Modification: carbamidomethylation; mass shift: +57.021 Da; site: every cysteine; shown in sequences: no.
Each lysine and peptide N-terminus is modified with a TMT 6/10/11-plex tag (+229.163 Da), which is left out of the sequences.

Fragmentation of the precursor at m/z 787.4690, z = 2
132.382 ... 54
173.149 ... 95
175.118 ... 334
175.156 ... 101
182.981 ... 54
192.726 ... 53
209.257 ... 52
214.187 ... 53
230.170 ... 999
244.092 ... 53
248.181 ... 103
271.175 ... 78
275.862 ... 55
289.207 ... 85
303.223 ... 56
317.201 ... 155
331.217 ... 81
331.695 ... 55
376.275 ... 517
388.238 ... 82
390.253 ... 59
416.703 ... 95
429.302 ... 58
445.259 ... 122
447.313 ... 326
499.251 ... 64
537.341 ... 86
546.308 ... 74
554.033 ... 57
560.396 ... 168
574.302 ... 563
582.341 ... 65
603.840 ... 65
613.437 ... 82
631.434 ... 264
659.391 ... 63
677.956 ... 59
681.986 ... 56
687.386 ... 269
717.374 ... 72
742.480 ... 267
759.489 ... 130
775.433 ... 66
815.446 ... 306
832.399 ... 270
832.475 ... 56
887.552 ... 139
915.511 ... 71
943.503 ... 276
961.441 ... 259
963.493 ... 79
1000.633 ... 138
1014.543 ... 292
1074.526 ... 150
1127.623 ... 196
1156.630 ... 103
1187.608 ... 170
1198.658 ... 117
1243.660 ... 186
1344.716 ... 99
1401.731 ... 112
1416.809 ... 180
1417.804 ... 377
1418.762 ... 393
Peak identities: 376.275: y1 +K, 447.313: y2 +A, 560.396: y3 +L, 631.434: y4 +A, 759.489: y5 +Q, 887.552: y6 +Q, 1000.633: y7 +L, 317.201: b1 +S, 388.238: b2 +A, 445.259: b3 +G, 574.302: b4 +E, 687.386: b5 +L, 815.446: b6 +Q, 943.503: b7 +Q, 1014.543: b8 +A, 1127.623: b9 +L, 1198.658: b10 +A, 429.302: y2-H2O, 289.207: a1, 546.308: a4, 659.391: a5, 915.511: a7, 499.251: internal-ELQQ, 230.170: cleaved tag
Candidates, best first:
#1 SAGELQQALAK, 99%
Chemical formula: C63[13C]8H122N16[15N]2O21; Matched intensity: 54%; Backbone bonds with an ion: 10 of 10; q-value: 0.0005; Protein match: Golgin subfamily A member 4 (Golga4, Q91VW5); Protein's organism: Mus musculus; Residues whose order the peaks leave open: none

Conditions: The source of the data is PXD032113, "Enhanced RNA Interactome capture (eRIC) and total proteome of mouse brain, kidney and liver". The sample comes from Mus musculus. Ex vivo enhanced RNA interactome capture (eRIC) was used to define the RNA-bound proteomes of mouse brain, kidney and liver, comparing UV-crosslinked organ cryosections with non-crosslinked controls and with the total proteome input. The sample: strain: C57BL/6J; genotype: wild type. Protein digestion was performed with trypsin. Analysis was carried out on Orbitrap Fusion Lumos.